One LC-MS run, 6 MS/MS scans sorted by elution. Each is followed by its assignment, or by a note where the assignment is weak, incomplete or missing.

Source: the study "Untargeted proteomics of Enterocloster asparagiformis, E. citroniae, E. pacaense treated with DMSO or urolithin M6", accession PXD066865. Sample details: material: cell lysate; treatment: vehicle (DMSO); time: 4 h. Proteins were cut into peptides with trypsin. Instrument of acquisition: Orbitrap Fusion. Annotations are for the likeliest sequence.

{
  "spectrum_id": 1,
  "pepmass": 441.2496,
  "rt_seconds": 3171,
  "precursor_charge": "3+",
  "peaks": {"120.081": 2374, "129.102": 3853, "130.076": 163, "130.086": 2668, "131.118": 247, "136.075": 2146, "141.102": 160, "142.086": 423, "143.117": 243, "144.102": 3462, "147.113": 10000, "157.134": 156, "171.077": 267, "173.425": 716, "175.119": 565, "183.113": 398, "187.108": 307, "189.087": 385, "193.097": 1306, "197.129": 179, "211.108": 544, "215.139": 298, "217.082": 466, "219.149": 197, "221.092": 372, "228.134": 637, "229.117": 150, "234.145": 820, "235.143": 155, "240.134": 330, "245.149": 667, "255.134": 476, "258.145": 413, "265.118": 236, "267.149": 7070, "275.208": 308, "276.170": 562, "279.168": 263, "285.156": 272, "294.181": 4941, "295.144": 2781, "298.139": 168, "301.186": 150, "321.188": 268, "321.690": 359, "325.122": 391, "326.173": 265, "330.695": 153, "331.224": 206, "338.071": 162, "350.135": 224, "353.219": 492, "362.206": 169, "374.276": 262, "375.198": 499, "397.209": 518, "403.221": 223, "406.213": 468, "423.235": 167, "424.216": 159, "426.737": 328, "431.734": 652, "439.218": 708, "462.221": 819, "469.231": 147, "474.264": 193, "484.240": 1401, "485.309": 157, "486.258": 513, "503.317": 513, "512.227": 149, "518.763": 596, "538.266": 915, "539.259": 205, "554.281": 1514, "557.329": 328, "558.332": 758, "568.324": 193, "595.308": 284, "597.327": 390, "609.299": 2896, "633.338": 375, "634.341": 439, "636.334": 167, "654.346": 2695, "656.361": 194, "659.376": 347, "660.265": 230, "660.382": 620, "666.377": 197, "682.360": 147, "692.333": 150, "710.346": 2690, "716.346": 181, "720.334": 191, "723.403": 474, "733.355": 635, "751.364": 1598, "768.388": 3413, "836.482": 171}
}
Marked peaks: y1 +K 147.113; y2 +K 275.208; y3 +V 374.276; y4 +E 503.317; y5 +Y 666.377; y6 +G 723.403; y6 2+ 362.206; y7 +L 836.482; y10 2+ +AVE 568.324; b2 +K(cm)A 258.145; b4 +VE 486.258; b6 +LG 656.361; y1-H2O 129.102; y1-NH3 130.086; y4-H2O 485.309; y8-H2O 2+ 474.264; b2-H2O 240.134; b4-NH3 469.231; internal GYE 350.135; imm(Y) 136.075
Call: K(cm)AVELGYEVKK, 0.70

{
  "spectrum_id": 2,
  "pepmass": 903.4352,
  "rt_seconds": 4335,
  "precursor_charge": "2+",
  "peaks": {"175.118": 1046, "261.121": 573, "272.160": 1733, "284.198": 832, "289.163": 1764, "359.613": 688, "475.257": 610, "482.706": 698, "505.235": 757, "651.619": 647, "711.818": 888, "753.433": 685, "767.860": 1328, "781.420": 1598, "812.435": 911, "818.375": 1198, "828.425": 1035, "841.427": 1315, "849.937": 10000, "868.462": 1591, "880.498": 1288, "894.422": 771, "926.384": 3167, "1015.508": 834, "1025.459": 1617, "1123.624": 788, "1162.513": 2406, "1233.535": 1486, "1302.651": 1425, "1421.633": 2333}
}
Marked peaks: y1 +R 175.118; y2 +N 289.163; y4 +TN(deam) 505.235; y7 +EYE 926.384; y8 +V 1025.459; y9 +H 1162.513; y10 +A 1233.535; y12 +ST 1421.633; y13 2+ +I 767.860; y14 2+ +T 818.375; b3 +GIT 272.160; b8 781.420; b9 +V 880.498; precursor-H2O 2+ 894.422
Call: GITISTAHVEYETN(deam)NR, 0.95

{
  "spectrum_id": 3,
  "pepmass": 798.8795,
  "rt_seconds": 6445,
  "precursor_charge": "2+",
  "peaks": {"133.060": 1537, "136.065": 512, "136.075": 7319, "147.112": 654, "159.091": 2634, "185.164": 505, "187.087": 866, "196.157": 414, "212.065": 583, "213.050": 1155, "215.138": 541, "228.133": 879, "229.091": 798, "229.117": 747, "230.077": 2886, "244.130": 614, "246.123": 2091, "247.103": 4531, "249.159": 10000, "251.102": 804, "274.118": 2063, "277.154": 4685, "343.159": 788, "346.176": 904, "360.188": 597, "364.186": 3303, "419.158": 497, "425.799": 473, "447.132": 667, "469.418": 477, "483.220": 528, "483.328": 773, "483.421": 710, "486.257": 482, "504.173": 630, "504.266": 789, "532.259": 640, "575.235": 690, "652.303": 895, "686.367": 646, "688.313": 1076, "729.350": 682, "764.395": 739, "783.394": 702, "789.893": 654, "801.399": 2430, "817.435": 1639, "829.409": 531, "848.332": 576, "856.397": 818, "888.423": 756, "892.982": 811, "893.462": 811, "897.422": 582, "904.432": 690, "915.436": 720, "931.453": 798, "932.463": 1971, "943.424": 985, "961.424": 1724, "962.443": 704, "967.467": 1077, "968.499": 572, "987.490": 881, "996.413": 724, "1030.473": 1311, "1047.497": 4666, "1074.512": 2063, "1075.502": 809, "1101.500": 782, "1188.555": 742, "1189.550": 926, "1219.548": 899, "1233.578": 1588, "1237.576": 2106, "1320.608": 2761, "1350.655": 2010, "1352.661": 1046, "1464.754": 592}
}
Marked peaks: y1 +N 133.060; y2 +N 247.103; y3 +I 360.188; y7 817.435; y8 +D 932.463; y9 +N(deam) 1047.497; y10 +W 1233.578; y11 +S 1320.608; b2 +LY 277.154; b3 +S 364.186; b10 1237.576; b11 +I 1350.655; y2-H2O 229.091; y2-NH3 230.077; y3-NH3 343.159; y8-NH3 915.436; y9-NH3 1030.473; y11-NH3 2+ 652.303; b3-H2O 346.176; b4-H2O 532.259; b10-H2O 1219.548; a2 249.159; internal IN 228.133; internal DK 244.130; internal SW-CO 246.123; internal YS 251.102; internal SW 274.118; internal N(deam)DTD 447.132; internal SWN(deam)D 504.173; imm(Y) 136.075; imm(W) 159.091
Call: LYSWN(deam)DTDKLINN, 0.99

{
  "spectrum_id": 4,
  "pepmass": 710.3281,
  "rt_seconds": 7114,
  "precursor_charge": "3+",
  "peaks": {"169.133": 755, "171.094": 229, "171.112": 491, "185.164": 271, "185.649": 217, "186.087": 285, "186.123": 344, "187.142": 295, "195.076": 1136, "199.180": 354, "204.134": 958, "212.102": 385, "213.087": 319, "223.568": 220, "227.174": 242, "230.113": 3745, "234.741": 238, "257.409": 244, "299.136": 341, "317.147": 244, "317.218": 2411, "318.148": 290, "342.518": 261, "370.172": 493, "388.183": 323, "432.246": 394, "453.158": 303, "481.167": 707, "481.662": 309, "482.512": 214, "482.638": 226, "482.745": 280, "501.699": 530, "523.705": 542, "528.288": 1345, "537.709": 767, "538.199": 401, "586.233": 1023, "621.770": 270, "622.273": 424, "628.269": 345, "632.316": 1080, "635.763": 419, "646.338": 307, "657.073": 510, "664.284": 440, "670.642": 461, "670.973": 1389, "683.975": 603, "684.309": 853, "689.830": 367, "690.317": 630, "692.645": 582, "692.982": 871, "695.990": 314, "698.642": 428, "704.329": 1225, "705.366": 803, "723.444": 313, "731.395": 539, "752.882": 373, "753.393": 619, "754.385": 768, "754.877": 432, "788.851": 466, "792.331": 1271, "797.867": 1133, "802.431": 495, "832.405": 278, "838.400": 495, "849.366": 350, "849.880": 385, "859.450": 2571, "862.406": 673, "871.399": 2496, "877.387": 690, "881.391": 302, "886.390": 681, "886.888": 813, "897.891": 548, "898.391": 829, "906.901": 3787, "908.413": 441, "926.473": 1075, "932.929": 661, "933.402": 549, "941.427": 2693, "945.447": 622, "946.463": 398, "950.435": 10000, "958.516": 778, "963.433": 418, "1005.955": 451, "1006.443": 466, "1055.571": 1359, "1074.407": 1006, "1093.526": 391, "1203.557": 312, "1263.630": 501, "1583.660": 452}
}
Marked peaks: -
Call: none found

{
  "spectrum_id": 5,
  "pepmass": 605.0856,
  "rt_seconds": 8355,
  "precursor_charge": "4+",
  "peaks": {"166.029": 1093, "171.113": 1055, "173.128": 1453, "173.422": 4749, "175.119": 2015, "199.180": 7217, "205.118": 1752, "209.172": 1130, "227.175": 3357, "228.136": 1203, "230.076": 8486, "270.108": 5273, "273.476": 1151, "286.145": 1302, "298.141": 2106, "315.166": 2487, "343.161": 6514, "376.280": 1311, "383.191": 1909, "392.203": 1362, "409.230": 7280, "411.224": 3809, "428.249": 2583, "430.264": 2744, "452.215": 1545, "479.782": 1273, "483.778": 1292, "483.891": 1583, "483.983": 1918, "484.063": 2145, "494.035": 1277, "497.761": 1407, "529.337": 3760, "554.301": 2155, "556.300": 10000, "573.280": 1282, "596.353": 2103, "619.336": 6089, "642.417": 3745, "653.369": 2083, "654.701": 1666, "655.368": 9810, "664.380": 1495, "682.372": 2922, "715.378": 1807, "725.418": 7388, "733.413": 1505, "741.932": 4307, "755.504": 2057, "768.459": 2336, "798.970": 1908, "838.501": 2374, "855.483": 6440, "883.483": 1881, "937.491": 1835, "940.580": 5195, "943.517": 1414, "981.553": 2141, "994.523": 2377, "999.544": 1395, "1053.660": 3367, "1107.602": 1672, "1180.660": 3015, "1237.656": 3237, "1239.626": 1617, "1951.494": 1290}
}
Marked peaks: y1 +R 175.119; y3 +PH 409.230; y3 2+ 205.118; y4 +F 556.300; y5 +V 655.368; y6 +L 768.459; y7 +S 855.483; y7 2+ 428.249; y11 1237.656; y11 2+ 619.336; y18 2+ 981.553; y18 3+ 654.701; b2 +N(deam)N 230.076; b3 +L 343.161; b11 1180.660; y3-NH3 392.203; a3 315.166; internal PGD 270.108; internal DAVP 383.191
Call: N(deam)NLIPTLKDAVPGDLSLVFPHR, 0.55; else NN(deam)LIPTLKDAVPGDLSLVFPHR, 0.30
The fragments leave the site open.

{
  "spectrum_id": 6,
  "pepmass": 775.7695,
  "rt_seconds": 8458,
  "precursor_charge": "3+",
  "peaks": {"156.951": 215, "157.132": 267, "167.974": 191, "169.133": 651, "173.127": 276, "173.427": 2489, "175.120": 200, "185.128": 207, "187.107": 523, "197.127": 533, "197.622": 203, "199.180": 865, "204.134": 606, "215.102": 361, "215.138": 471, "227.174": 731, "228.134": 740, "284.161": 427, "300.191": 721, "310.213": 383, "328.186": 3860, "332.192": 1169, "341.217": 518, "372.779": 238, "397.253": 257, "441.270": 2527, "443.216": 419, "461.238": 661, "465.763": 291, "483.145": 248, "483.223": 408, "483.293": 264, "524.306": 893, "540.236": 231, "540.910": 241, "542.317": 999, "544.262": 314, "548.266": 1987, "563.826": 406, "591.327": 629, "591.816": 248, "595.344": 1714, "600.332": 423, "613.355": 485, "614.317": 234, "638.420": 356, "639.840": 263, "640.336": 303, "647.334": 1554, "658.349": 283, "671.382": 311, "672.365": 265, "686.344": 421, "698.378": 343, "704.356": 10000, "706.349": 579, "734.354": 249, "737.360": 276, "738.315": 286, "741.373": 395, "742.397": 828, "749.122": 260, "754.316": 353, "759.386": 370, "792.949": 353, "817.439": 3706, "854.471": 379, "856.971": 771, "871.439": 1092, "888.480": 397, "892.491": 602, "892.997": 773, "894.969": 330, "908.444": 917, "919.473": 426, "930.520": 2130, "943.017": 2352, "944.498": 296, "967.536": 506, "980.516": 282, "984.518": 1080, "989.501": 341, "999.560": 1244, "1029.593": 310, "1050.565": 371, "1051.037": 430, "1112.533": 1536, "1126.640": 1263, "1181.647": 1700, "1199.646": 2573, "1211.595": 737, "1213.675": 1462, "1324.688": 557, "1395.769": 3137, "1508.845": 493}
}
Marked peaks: y2 +GK 204.134; y4 +GA 332.192; y5 +E 461.238; y6 +S 548.266; y7 +V 647.334; y8 +G 704.356; y9 +L 817.439; y10 +I 930.520; y10 2+ 465.763; y11 +V 1029.593; y12 +P 1126.640; y12 2+ 563.826; y13 +S 1213.675; y14 2+ +K 671.382; y17 2+ +EEL 856.971; y18 2+ +A 892.491; y19 2+ +T 943.017; y20 2+ +L 999.560; b2 +(fo)-SV 215.102; b3 +L 328.186; b4 +L 441.270; b5 +T 542.317; b6 +A 613.355; b7 +E 742.397; b8 +E 871.439; b9 +L 984.518; b11 +KS 1199.646; b11 2+ 600.332; b13 +PV 1395.769; b14 +I 1508.845; y8-H2O 686.344; b5-H2O 524.306; b6-H2O 595.344; b11-H2O 1181.647; b11-H2O 2+ 591.327; b11-NH3 2+ 591.816; b12-NH3 2+ 640.336; a2 187.107; a3 300.191; internal PV-CO 169.133; internal PV 197.127; internal LL-CO 199.180; internal LT 215.138; internal LL 227.174; internal SPV 284.161; internal PVI 310.213; internal AEEL 443.216; y18 2+ iso1 892.997
Call: (fo)-SVLLTAEELKSPVILGVSEGAGK, 0.80; else S(fo)VLLTAEELKSPVILGVSEGAGK, 0.10
The fragments leave the site open.